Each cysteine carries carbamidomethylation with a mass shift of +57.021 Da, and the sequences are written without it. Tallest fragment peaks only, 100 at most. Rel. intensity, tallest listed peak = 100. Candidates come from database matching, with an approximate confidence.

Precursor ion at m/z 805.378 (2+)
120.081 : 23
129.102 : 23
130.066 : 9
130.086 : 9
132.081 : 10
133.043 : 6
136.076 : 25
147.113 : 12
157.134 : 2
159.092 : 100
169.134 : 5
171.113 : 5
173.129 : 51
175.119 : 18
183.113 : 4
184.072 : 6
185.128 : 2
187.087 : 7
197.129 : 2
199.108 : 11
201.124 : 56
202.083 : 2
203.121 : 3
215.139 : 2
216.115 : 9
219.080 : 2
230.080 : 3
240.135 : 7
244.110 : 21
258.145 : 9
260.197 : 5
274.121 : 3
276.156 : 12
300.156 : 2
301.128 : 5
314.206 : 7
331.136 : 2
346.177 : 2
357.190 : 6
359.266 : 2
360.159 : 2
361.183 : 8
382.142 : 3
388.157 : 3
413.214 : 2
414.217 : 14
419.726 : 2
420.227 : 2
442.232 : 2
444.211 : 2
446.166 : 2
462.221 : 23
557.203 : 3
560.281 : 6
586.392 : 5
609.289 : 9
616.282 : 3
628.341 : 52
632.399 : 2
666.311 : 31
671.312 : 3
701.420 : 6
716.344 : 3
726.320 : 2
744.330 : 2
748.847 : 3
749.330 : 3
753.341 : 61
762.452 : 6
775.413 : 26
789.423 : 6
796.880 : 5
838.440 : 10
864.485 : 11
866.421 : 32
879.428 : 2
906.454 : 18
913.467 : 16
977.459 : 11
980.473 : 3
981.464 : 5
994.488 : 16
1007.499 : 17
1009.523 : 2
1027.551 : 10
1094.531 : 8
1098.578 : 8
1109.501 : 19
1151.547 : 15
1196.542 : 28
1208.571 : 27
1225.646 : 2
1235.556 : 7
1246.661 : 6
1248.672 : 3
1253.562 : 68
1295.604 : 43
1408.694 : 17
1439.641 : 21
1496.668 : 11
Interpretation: IGWGSDQLSGFGEEK (0.99)
Chemical formula: C71H104N18O25; Monoisotopic mass: 1608.7420 Da; Bond coverage: 13 of 14; Protein match: Immediate early response 3-interacting protein 1 (NEMVEDRAFT_v1g181446, A7RSE3); Observed mass: 1608.741 Da
Ions assigned: immonium W (159.092), y12 (1253.562), y7 (753.341), internal-LS (201.124), internal-LS-CO (173.129), y8 (866.421), y6 (666.311), y11 (1196.542), immonium F (120.081), y1-H2O (129.102), y4 (462.221), internal-GW (244.110), y13 (1439.641), y10 (1109.501), y9 (994.488), b4 (414.217), y1 (147.113), y2 (276.156), y9-NH3 (977.459), y14 (1496.668), y2-H2O (258.145), y5 (609.289), internal-GW-CO (216.115), y1-NH3 (130.086), y12-H2O (1235.556), b3 (357.190), b2 (171.113), prec-NH3²⁺ (796.880), internal-GWG (301.128), internal-LS-H2O (183.113), b6 (616.282), y14²⁺ (748.847), internal-WGSD (446.166), y4-H2O (444.211), b7 (744.330), b7-H2O (726.320)

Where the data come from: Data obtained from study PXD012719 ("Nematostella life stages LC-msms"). The specimen is from Nematostella vectensis. Proteins were proteolysed with trypsin. Instrument of acquisition: Q Exactive. The peak lists were processed by MaxQuant, which moves fragments of known charge to their 1+ m/z.